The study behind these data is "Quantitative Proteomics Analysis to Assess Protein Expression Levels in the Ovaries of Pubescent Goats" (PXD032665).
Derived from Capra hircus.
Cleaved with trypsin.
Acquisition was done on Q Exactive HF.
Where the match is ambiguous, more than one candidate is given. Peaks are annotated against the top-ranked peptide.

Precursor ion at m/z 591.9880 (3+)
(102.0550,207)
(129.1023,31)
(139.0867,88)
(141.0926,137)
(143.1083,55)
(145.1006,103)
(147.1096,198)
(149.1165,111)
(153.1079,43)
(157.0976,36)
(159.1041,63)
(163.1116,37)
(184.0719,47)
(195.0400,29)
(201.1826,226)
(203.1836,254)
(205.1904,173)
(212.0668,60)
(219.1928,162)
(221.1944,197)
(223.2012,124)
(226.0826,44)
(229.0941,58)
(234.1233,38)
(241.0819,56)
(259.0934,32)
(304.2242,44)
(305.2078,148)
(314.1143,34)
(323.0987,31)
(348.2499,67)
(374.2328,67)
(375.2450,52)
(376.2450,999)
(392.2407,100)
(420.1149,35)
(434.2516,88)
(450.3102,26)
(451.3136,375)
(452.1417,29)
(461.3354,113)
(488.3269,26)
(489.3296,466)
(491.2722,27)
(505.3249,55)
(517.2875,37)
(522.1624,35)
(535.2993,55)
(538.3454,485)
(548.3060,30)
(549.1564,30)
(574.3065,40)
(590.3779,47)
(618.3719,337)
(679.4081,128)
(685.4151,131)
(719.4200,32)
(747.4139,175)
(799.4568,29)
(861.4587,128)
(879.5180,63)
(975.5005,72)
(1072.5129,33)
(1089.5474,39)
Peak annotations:
102.06: immonium E
305.21: whole tag
348.25: a1
376.25: b1
451.31: y1
461.34: a2
489.33: b2
538.35: y2
590.38: a3
618.37: b3
685.42: y3
719.42: a4
747.41: b4
799.46: y4
861.46: b5
975.50: b6
1072.51: b7-NH3
1089.55: b7
Top candidate: [iTRAQ8plex]-AIEENNNFSK[iTRAQ8plex], 0.80; or [iTRAQ8plex]-ALEENNNFSK[iTRAQ8plex], 0.20
The I/L forms fit the peaks equally well.